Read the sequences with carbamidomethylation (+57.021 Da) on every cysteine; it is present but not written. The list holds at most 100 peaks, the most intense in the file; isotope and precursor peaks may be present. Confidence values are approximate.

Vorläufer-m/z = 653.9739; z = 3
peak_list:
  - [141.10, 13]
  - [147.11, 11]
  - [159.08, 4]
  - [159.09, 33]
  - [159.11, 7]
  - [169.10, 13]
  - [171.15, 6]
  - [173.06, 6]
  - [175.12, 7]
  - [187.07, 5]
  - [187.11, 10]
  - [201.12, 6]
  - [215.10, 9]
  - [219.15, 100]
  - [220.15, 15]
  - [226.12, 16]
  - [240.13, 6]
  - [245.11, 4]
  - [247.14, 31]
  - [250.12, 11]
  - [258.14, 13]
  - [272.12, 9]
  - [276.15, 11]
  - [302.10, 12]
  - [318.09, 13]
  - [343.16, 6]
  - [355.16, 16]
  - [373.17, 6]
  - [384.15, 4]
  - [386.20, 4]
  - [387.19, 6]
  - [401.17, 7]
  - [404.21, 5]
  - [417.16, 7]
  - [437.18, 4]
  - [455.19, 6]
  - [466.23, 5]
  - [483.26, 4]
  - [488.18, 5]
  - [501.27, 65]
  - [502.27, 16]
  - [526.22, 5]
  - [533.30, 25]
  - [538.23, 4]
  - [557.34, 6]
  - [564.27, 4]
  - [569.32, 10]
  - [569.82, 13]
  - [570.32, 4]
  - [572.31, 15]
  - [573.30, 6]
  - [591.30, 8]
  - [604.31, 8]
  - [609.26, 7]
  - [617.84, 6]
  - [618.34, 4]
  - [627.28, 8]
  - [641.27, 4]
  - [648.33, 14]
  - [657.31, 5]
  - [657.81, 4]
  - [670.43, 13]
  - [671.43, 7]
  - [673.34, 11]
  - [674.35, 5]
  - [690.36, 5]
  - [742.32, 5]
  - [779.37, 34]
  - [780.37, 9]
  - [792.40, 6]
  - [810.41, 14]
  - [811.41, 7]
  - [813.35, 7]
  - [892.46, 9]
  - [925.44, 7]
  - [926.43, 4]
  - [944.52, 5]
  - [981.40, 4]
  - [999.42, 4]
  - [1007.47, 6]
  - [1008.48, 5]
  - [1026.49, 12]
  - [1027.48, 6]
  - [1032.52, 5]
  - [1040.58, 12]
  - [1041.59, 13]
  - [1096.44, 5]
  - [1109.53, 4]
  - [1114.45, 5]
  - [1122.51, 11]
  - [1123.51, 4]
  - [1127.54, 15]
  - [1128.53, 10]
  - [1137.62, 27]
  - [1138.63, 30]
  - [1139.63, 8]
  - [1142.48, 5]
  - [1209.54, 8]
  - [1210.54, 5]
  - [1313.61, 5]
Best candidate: FVVDGEWTTDHTAPQEK
Confidence: confident, 99%
Modified residues: none | Formula: C87H126N22O30 | Calculated mass: 1958.9010 Da | Cleavages seen: 12 of 16 | Source protein: Cruciform DNA-recognizing protein 1 (MMYC01_205789, A0A175W4E6) | Protein positions: 54-70 | Species: Madurella mycetomatis | Order taken from the database: F1-V2, V3-E6
Interpreted peaks:
147.11: y1
276.15: y2
404.21: y3
501.27: y4
572.31: y5
673.34: y6
810.41: y7
925.44: y8
1026.49: y9
1127.54: y10
564.27: y10^2
1313.61: y11
657.31: y11^2
247.14: b2
258.14: y2-H2O
386.20: y3-H2O
387.19: y3-NH3
483.26: y4-H2O
792.40: y7-H2O
1109.53: y10-H2O
219.15: a2
272.12: VDG internal
302.10: DGE internal
355.16: PQE internal
401.17: VDGE internal
455.19: TTDH internal
488.18: DGEW internal
159.09: immonium W
220.15: a2 M+1
502.27: y4 M+1
657.81: y11^2 M+1
811.41: y7 M+1

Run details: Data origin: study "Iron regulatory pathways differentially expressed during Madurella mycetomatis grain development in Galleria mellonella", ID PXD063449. Species of origin: Madurella mycetomatis. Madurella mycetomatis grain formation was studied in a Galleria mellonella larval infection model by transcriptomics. The sample: strain: MM55; material: mycelia; treatment: iron limitation; time: 7 days; medium: iron-deplete yeast nitrogen base with glucose and glutamine, pH 6.5; extract: SDS lysate, FASP tryptic digest. Peptides were produced with trypsin as the protease. Mass spectrometer: Q Exactive. Fragmentation method: HCD.